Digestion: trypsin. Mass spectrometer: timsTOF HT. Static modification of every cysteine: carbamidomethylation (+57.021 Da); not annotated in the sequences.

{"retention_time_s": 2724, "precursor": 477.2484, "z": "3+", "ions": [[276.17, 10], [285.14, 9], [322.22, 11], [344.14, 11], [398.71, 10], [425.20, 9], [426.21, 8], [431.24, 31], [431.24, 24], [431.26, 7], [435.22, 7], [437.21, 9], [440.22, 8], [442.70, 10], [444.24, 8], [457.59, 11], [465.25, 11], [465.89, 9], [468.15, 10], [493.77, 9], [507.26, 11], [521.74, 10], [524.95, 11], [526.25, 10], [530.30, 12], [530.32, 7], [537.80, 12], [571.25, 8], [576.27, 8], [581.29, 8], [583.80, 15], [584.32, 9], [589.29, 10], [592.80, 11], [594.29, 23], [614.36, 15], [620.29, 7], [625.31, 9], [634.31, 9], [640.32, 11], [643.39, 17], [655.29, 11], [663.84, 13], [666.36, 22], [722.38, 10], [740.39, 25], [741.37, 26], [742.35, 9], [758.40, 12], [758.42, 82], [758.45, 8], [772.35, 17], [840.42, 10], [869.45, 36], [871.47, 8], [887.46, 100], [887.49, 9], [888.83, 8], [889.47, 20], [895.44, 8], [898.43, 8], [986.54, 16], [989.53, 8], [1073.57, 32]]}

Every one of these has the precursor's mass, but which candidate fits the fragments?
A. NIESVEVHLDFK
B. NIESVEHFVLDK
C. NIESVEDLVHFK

Answer: C

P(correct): 99%
Peak assignments: y3 = 431.24, y7(2+) = 444.24, internal-DLVH = 465.25, y8(2+) = 493.77, b5-NH3 = 526.25, y4 = 530.30, y10-H2O(2+) = 592.80, y5 = 643.39, b6-NH3 = 655.29, y6 = 758.42, y7-H2O = 869.45, y7 = 887.46, y8 = 986.54, y9 = 1073.57